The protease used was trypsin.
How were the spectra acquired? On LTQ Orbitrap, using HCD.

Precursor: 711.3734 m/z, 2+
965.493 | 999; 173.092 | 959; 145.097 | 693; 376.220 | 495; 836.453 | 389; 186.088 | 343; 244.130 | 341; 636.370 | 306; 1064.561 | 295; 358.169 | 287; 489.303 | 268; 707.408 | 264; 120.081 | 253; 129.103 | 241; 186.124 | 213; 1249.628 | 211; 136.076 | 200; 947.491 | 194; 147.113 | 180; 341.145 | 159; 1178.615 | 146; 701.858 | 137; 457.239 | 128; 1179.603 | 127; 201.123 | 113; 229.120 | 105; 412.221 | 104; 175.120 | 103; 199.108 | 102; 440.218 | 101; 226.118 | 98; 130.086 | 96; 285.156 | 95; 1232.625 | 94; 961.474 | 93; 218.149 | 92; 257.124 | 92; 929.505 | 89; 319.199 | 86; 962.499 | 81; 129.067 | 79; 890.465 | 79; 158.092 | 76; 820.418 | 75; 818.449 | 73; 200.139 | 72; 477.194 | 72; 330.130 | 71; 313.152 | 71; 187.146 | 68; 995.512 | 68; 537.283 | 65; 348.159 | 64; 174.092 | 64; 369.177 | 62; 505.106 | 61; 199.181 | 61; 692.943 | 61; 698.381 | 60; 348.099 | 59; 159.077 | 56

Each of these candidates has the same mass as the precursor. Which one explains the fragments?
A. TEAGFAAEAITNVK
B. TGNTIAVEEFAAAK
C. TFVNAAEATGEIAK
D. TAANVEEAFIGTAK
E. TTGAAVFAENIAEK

Answer: D
Count of matched b and y ions: 2 for A, 3 for B, 2 for C, 16 for D and 1 for E.

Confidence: 99%
Ions assigned:
- y9, 965.493
- b2, 173.092
- a2, 145.097
- y4, 376.220
- y8, 836.453
- int. AN, 186.088
- b3, 244.130
- y6, 636.370
- y10, 1064.561
- b4, 358.169
- y5, 489.303
- y7, 707.408
- imm F, 120.081
- y1-H2O, 129.103
- y12, 1249.628
- y9-H2O, 947.491
- y1, 147.113
- b4-NH3, 341.145
- y11, 1178.615
- b5, 457.239
- y2-NH3, 201.123
- int. VE, 229.120
- b5-NH3, 440.218
- b3-H2O, 226.118
- y1-NH3, 130.086
- int. ANV, 285.156
- y12-NH3, 1232.625
- y2, 218.149
- int. AAN, 257.124
- y3, 319.199
- int. AN-CO, 158.092
- y8-H2O, 818.449
- y2-H2O, 200.139
- int. EEAF, 477.194
- int. EEA, 330.130
- int. GT, 159.077